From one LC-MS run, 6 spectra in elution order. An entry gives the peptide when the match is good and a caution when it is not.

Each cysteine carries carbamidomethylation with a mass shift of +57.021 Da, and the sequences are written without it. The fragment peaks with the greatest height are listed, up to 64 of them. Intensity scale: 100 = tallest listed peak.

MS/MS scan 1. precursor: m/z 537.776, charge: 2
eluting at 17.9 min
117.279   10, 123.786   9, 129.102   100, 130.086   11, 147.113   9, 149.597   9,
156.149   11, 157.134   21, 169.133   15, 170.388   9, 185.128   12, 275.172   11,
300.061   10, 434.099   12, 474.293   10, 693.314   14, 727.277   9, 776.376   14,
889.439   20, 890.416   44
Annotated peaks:
- 129.10: y1-H2O
- 130.09: y1-NH3
- 147.11: y1
- 157.13: a2
- 185.13: b2
- 275.17: y2
- 776.38: y6
- 890.42: y7
Best match: LANEDKEQK
Estimated probability: 99%

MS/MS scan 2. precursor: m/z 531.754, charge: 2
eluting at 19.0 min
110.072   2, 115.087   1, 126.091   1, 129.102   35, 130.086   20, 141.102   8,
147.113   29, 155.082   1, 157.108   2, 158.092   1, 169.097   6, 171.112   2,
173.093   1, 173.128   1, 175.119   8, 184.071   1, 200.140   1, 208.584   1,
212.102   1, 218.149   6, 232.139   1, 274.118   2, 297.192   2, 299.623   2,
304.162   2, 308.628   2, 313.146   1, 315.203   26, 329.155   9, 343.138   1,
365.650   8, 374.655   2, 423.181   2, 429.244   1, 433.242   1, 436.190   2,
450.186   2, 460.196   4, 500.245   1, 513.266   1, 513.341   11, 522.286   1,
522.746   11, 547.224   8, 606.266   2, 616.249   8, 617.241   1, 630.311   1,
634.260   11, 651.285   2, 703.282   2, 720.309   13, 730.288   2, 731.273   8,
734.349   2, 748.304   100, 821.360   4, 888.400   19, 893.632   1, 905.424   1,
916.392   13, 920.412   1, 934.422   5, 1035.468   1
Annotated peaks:
- 129.10: y1-H2O
- 130.09: y1-NH3
- 141.10: int. PA-CO
- 147.11: y1
- 169.10: int. PA
- 200.14: y2-H2O
- 212.10: int. NP
- 218.15: y2
- 274.12: b5++
- 297.19: y3-H2O
- 308.63: b6-H2O++
- 315.20: y3
- 329.16: b3
- 365.65: b7-H2O++
- 374.66: b7++
- 423.18: b8++
- 429.24: y4
- 450.19: b9-NH3++
- 460.20: b4
- 522.75: parent-H2O++
- 547.22: b5
- 606.27: a6
- 616.25: b6-H2O
- 634.26: b6
- 720.31: a7
- 730.29: b7-H2O
- 731.27: b7-NH3
- 734.35: y7
- 748.30: b7
- 888.40: a9
- 916.39: b9
Best match: RGDMSSNPAK
Estimated probability: 99%

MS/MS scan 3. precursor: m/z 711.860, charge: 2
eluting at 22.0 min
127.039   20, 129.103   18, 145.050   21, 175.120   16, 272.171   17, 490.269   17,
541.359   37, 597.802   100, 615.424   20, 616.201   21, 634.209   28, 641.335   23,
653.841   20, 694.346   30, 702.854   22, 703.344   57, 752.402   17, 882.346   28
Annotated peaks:
- 175.12: y1
- 272.17: y2
- 541.36: y4
- 597.80: y10++
- 702.85: parent-H2O++
- 703.34: parent-NH3++
- 882.35: b8
Best match: VESEQHGDRLPR
Estimated probability: 90%

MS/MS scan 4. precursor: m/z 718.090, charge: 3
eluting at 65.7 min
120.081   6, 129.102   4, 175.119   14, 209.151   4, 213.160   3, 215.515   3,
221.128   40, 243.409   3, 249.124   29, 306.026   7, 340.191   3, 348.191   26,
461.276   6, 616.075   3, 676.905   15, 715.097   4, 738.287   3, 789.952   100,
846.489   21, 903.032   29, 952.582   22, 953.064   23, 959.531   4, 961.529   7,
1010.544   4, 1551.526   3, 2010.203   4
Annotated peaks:
- 120.08: immonium F
- 175.12: y1
- 213.16: int. VI
- 221.13: a2
- 249.12: b2
- 348.19: b3
- 461.28: b4
- 676.91: y12++
- 789.95: y14++
- 846.49: y15++
- 903.03: y16++
- 1010.54: y9-NH3
Best match: TFVIIPELVLPNREVASVR
Estimated probability: 90%

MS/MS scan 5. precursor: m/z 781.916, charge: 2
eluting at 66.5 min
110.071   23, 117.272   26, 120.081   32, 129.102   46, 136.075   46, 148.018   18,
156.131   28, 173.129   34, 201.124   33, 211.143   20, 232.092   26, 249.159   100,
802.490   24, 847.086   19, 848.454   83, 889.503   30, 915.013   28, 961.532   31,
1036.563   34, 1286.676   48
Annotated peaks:
- 120.08: immonium F
- 136.08: immonium Y
- 173.13: int. IS-CO
- 201.12: int. IS
- 232.09: int. SGS
- 249.16: a2
- 802.49: y8
- 889.50: y9
- 1036.56: y10
- 1286.68: y12
Best match: YISYFSGLLSGSIR
Estimated probability: 90%

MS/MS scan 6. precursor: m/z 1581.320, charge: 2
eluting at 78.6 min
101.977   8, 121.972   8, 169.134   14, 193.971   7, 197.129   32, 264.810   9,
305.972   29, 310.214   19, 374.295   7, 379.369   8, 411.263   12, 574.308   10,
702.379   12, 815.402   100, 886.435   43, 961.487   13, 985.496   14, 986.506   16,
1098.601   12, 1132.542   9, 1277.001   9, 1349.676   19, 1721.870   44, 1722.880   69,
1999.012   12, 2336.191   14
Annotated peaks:
- 310.21: int. PVL
- 702.38: int. PVLTYQ
- 815.40: y9
- 886.44: y10
- 985.50: y11
- 986.51: y11 isotope
- 1098.60: y12
- 1721.87: y17
- 1722.88: y17 isotope
Best match: LYGEPVLTYQYLPYISYLVAPGSASGPSR
Estimated probability: 60%
Other contenders: none of these (confidence 40%)

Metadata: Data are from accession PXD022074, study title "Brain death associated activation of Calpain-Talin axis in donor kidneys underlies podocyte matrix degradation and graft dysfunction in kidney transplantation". Sample from Homo sapiens. Recorded for this sample: run type: fraction series; material: kidney cortex biopsy, pooled; fraction: gel slice 05. Enzyme used for proteolysis: trypsin. Instrument = Q Exactive HF.